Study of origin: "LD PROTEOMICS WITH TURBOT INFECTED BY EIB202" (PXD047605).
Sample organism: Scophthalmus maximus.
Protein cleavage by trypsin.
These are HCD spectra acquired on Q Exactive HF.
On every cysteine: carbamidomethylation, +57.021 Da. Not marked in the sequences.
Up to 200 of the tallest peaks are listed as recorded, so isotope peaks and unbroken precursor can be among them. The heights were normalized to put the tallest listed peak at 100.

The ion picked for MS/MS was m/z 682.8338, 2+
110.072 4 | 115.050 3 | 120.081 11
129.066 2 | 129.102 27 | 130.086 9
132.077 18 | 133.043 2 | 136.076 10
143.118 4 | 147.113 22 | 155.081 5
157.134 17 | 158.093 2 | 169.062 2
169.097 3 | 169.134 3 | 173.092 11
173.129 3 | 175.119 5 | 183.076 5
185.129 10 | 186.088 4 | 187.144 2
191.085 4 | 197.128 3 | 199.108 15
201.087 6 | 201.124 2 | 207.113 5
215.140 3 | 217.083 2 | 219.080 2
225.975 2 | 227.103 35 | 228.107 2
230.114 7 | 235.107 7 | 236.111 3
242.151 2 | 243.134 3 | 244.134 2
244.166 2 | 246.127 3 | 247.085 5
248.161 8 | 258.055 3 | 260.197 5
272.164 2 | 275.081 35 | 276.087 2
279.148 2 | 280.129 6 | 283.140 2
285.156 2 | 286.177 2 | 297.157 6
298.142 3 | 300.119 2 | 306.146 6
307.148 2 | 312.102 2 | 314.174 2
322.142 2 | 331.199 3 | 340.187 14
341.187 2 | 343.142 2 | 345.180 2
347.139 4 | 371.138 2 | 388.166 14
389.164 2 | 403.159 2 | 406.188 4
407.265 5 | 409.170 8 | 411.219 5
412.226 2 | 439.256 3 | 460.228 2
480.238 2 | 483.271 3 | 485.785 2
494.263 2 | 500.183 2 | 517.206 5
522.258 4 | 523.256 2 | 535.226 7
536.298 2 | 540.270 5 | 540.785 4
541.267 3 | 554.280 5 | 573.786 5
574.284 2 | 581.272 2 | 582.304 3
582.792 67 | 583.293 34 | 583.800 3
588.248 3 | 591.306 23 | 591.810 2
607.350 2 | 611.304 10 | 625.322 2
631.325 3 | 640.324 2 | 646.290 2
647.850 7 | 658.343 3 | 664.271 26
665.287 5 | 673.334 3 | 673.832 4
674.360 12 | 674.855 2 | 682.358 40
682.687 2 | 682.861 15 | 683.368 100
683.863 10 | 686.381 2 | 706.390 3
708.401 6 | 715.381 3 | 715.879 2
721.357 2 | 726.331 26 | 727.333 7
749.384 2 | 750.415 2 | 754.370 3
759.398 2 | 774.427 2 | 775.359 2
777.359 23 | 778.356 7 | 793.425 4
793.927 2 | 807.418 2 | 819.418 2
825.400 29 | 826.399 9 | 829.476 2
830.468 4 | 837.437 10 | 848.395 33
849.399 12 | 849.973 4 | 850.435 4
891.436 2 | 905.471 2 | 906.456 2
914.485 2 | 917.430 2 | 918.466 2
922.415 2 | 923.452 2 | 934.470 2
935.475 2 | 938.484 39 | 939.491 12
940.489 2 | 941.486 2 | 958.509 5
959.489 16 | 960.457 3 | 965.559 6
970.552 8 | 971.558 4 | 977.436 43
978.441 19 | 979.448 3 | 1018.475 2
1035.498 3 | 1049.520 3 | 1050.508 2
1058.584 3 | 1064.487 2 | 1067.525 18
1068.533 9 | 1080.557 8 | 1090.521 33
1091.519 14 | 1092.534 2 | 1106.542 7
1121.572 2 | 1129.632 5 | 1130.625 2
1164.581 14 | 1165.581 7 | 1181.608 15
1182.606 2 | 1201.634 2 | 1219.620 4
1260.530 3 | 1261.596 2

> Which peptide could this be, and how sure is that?
EAPELVDAEYTK
Conf.: very high

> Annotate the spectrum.
147.113  y1
248.161  y2
411.219  y3
611.304  y5
726.331  y6
938.484  y8
1067.525  y9
1164.581  y10
582.792  y10 2+
201.087  b2
298.142  b3
540.270  b5
754.370  b7
825.400  b8
129.102  y1-H2O
130.086  y1-NH3
1049.520  y9-H2O
1050.508  y9-NH3
573.786  y10-H2O 2+
183.076  b2-H2O
280.129  b3-H2O
409.170  b4-H2O
522.258  b5-H2O
173.092  a2
673.832  precursor-H2O 2+
340.187  internal-PEL
439.256  internal-PELV
554.280  internal-PELVD
625.322  internal-PELVDA
136.076  imm. Y
341.187  internal-PEL isotope
412.226  y3 isotope
523.256  b5-H2O isotope
574.284  y10-H2O 2+ isotope
583.293  y10 2+ isotope
583.800  y10 2+ 2nd isotope
727.333  y6 isotope
826.399  b8 isotope
939.491  y8 isotope
940.489  y8 2nd isotope
941.486  y8 3rd isotope
1068.533  y9 isotope
1165.581  y10 isotope
Probably co-isolated: NCLEAIEECAR, charge 2, m/z 682.80; its peaks: y1 175.119, b2 275.081, b3 388.166, y3 406.188, b4 517.206, y4 535.226, b5 588.248, y5 664.271, y6 777.359, y7 848.395, y8 977.436, y9 1090.521